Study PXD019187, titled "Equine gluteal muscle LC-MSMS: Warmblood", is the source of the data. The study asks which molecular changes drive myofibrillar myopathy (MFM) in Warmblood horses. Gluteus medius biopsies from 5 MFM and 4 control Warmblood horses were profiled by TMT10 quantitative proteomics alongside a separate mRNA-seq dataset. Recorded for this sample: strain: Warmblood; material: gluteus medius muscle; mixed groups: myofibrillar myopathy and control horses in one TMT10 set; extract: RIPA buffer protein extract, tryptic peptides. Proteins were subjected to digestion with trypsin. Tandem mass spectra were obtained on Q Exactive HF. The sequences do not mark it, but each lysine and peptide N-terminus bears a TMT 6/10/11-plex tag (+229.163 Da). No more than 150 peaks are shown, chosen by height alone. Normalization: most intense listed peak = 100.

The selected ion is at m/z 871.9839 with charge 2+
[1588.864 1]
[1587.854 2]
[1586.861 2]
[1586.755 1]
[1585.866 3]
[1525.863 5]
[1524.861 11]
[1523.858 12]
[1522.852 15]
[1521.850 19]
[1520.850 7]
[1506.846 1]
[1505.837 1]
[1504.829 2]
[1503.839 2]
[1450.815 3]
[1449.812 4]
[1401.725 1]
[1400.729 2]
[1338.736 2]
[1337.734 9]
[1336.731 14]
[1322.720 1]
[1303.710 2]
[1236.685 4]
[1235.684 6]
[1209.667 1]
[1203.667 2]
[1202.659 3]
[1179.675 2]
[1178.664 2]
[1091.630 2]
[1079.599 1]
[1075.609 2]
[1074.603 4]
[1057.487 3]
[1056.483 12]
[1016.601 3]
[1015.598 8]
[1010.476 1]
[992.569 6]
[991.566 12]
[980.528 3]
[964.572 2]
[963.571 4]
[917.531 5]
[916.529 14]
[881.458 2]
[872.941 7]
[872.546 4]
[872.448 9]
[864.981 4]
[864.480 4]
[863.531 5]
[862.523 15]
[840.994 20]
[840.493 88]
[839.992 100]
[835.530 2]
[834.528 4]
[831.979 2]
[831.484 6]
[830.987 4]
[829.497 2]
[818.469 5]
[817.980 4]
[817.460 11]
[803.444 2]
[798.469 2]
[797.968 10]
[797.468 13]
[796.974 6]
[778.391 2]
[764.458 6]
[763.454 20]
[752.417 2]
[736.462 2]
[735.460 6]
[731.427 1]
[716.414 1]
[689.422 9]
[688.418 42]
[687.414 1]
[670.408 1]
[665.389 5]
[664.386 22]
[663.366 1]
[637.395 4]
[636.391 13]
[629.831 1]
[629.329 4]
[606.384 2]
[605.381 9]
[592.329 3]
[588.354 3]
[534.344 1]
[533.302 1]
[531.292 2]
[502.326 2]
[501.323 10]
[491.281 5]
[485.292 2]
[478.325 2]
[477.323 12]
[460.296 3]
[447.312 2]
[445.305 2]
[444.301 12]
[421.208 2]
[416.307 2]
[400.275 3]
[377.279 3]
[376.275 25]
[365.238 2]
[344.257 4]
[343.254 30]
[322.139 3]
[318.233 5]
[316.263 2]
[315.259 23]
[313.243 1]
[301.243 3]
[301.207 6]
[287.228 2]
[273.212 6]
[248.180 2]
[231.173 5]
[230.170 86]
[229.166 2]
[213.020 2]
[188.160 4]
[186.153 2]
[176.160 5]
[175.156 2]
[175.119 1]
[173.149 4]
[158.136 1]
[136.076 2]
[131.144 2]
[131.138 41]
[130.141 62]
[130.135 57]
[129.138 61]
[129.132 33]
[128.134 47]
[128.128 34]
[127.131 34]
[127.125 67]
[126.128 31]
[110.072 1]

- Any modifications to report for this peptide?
  Yes. The peptide carries the following: oxidation on M8.

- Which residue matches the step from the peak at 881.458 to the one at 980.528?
  The two peaks differ by 99.070; this matches valine (V), residue mass 99.068.

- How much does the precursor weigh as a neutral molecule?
  First m/z − 1.00728, then × 2: 1741.953 Da.

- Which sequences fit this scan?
  ITGYVVEM[Oxidation]QTK
Match confidence: secure

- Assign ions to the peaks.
  tag reporter 126.128 | tag reporter 127.125 | tag reporter 127.131 | tag reporter 128.128 | tag reporter 128.134 | tag reporter 129.132 | tag reporter 129.138 | tag reporter 130.135 | tag reporter 130.141 | tag reporter 131.138 | tag reporter 131.144 | immonium Y 136.076 | tag ion 230.170 | tag ion 13C 231.173 | a1 315.259 | a1 13C 316.263 | int. TGY 322.139 | b1 343.254 | b1 13C 344.257 | y1 376.275 | y1 13C 377.279 | a2 416.307 | int. TGYV 421.208 | b2 444.301 | b2 13C 445.305 | y2-NH3 460.296 | y2 477.323 | y2 13C 478.325 | b3 501.323 | b3 13C 502.326 | y7-H2O++ 531.292 | y3-NH3 588.354 | y3 605.381 | y3 13C 606.384 | a4 636.391 | a4 13C 637.395 | b4 664.386 | b4 13C 665.389 | y4-CH4SO 688.418 | y4-CH4SO 13C 689.422 | a5 735.460 | a5 13C 736.462 | y4 752.417 | b5 763.454 | b5 13C 764.458 | y5-CH4SO 817.460 | y5-CH4SO 13C 818.469 | a6 834.528 | a6 13C 835.530 | precursor-CH4SO++ 839.992 | precursor-CH4SO++ 13C 840.493 | precursor-CH4SO++ 13C2 840.994 | b6 862.523 | b6 13C 863.531 | y5 881.458 | y6-CH4SO 916.529 | y6-CH4SO 13C 917.531 | a7 963.571 | a7 13C 964.572 | y6 980.528 | b7 991.566 | b7 13C 992.569 | y7-CH4SO 1015.598 | y7-CH4SO 13C 1016.601 | b8-CH4SO 1074.603 | b8-CH4SO 13C 1075.609 | y7 1079.599 | y8-CH4SO 1178.664 | y8-CH4SO 13C 1179.675 | b9-CH4SO 1202.659 | b9-CH4SO 13C 1203.667 | y9-CH4SO 1235.684 | y9-CH4SO 13C 1236.685 | b10-CH4SO 1303.710 | y10-CH4SO 1336.731 | y10-CH4SO 13C 1337.734 | y10-CH4SO 13C2 1338.736 | y10 1400.729 | y10 13C 1401.725